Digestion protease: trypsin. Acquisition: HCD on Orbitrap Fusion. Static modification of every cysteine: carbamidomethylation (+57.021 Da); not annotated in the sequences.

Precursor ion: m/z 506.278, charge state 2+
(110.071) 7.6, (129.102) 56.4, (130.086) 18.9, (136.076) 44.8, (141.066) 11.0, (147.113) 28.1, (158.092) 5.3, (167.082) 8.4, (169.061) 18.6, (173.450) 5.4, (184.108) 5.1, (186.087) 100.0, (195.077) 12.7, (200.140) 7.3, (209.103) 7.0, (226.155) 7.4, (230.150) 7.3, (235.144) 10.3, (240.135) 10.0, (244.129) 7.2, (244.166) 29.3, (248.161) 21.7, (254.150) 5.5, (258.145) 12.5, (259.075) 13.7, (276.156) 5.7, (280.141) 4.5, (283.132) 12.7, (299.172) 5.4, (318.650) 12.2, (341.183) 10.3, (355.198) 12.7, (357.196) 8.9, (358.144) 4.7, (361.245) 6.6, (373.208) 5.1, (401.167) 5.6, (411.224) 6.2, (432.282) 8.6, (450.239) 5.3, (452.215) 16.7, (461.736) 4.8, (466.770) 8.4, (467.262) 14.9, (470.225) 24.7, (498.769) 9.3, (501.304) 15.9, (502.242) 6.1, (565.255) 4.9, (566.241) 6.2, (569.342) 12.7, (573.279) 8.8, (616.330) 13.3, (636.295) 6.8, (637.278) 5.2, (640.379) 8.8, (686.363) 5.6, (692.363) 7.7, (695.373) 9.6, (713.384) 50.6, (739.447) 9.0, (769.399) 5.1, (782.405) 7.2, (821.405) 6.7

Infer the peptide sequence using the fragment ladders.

The neutral mass of the precursor (m/z 506.278, 2+) is 1010.541 Da.

y ladder from the C-terminus, baseline water + proton = 19.018:
y1 147.113: +128.095 = K
y2 244.166: +97.053 = P
y3 373.208: +129.042 = E
y4 501.304: +128.096 = K
y5 616.330: +115.026 = perhaps D
y6 713.384: +97.054 = P
MH+ exceeds the last y ion by 298.16, corresponding to an unread stretch

b series, read from the N-terminus, starting from a proton (1.007):
b2 186.087: +185.080 = possibly A + N, or G + Q (order not shown)
b3 299.172: +113.085 = L/I

Reading, N- to C-terminus: <gap 185.080>LP<gap 115.026>KEPK (unresolved stretches are given as masses). Mass does not tell L from I, so L stands for either.

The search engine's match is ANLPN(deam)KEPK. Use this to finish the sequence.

AN accounts for the 185.080 gap (calc. 185.080).
N(deam) accounts for the 115.026 gap (calc. 115.027).
The peptide's calculated mass is 1010.540 Da.

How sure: 0.99
Peak assignments: 147.113 y1; 244.166 y2; 373.208 y3; 501.304 y4; 616.330 y5; 713.384 y6; 357.196 y6++; 186.087 b2; 299.172 b3; 129.102 y1-H2O; 130.086 y1-NH3; 226.155 y2-H2O; 355.198 y3-H2O; 695.373 y6-H2O; 169.061 b2-NH3; 158.092 a2; 341.183 int. PN(deam)K; 470.225 int. PN(deam)KE